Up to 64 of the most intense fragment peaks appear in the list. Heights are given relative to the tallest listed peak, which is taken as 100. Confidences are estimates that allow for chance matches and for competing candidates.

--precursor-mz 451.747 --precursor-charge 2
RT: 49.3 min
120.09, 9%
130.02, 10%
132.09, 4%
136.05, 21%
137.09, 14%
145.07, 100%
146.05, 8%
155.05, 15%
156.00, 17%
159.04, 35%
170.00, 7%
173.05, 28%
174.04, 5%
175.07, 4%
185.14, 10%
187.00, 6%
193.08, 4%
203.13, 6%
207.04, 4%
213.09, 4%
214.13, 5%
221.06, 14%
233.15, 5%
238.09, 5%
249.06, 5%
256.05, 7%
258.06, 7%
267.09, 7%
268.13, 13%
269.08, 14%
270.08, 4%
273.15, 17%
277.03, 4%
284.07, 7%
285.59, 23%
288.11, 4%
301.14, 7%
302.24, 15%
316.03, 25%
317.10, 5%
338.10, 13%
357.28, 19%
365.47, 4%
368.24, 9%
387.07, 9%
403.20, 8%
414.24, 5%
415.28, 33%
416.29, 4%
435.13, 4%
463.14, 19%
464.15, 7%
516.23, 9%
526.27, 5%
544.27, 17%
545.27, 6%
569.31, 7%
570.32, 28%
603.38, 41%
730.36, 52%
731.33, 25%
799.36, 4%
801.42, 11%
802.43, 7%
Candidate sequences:
#1 TAWEFLK[Label:13C(6)15N(2)] (0.99)
Explained intensity: 43%; Bond coverage: 5 of 6; From protein: NADPH-dependent aldehyde reductase ARI1 (ARI1, P53111); Organism: Saccharomyces cerevisiae; Stretches of unproven order: L6-K7
Peak assignments: 268.13 [y2] | 415.28 [y3] | 544.27 [y4] | 730.36 [y5] | 801.42 [y6] | 173.05 [b2] | 526.27 [y4-H2O] | 145.07 [a2] | 155.05 [y1 or b2-H2O] | 120.09 [Imm-F] | 159.04 [Imm-W] | 416.29 [y3 13C] | 545.27 [y4 13C] | 731.33 [y5 13C] | 802.43 [y6 13C]

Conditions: The sample was obtained from Saccharomyces cerevisiae. Experimental condition: material: chromatin fraction. Digestion of the proteins employed trypsin. The mass spectrometer used was Orbitrap Fusion, with HCD as the fragmentation method. Fragment masses are of low resolution, good to about 0.5 m/z.